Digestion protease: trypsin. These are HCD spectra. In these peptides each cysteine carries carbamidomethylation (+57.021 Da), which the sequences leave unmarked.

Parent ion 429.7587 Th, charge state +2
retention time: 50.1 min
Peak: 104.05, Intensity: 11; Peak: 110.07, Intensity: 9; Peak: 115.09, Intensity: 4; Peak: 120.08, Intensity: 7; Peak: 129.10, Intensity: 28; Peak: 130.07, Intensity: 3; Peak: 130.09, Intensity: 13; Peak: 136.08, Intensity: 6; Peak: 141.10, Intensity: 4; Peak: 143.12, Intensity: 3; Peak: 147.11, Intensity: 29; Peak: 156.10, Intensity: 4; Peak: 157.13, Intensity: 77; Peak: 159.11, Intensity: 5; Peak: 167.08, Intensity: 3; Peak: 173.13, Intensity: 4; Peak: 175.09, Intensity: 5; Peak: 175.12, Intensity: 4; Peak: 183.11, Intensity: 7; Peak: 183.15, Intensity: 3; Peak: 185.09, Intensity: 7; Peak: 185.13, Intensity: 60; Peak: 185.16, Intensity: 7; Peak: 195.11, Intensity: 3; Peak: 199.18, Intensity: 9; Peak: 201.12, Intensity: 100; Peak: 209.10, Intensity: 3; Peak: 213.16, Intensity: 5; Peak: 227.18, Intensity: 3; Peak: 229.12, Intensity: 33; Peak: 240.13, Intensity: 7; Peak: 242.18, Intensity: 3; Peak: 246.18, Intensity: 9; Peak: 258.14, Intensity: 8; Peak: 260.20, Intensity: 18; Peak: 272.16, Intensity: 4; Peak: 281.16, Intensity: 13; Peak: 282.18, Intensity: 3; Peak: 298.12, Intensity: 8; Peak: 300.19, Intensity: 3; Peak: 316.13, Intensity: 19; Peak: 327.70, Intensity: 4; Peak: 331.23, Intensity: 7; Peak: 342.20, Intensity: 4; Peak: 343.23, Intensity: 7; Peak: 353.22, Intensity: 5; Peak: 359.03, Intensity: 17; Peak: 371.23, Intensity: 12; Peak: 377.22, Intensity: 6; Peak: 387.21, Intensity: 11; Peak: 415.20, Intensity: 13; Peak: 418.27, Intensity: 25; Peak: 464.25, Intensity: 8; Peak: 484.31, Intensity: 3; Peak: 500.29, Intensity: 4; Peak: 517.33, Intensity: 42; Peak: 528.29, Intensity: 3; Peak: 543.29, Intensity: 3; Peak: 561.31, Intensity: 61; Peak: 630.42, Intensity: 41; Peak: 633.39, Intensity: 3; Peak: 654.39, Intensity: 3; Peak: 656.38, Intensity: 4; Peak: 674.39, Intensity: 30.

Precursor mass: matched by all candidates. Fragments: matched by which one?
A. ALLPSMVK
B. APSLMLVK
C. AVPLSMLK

ALLPSMVK, candidate A. Looking at matched b and y ions, we get 8 for A, 2 for B and 2 for C.

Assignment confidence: 0.99
Fragment annotation:
immonium M: 104.05
y1-H2O: 129.10
y1-NH3: 130.09
y1: 147.11
a2: 157.13
b2: 185.13
y2: 246.18
y5++: 281.16
internal PSM-H2O: 298.12
internal PSM: 316.13
y3: 377.22
internal PSMV: 415.20
y4: 464.25
y5-H2O: 543.29
y5: 561.31
y6-H2O: 656.38
y6: 674.39